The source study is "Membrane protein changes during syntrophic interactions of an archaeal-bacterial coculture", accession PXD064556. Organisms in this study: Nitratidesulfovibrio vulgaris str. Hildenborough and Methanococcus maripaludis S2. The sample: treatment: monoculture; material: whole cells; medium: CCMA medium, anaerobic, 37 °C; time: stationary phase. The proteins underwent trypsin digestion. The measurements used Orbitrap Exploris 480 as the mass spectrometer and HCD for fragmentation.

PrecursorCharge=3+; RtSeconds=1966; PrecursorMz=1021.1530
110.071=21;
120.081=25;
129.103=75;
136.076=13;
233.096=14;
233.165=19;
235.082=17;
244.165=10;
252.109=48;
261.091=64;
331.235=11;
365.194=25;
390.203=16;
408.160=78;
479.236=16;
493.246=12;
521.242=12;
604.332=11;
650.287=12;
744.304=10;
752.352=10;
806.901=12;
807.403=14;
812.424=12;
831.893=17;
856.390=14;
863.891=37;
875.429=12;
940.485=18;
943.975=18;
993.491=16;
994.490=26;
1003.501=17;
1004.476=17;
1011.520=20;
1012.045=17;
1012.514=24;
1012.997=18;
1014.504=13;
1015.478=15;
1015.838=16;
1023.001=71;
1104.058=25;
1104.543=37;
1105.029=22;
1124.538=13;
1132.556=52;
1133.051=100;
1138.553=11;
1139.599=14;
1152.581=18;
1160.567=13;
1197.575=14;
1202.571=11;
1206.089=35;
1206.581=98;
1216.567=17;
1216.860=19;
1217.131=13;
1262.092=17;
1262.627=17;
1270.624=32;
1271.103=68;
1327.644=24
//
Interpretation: MEFIEFGYGTSTDEN[Deamidated]SLKAGAHAASDALK, 0.75
Peak annotations: 331.235 = y3, 604.332 = y6, 812.424 = y8, 940.485 = y10, 1011.520 = y11, 1139.599 = y12, 943.975 = y19++, 994.490 = y20++, 1023.001 = y21++, 1104.543 = y22++, 1133.051 = y23++, 1206.581 = y24++, 1271.103 = y25++, 1327.644 = y26++, 261.091 = b2, 408.160 = b3, 521.242 = b4, 650.287 = b5, 129.103 = y1-H2O, 1124.538 = y23-NH3++, 1197.575 = y24-H2O++, 1262.092 = y25-H2O++, 233.096 = a2, 493.246 = a4, 1015.478 = parent-NH3+++, 390.203 = int EFI, 110.071 = imm H, 120.081 = imm F, 136.076 = imm Y, 1012.514 = y11 iso1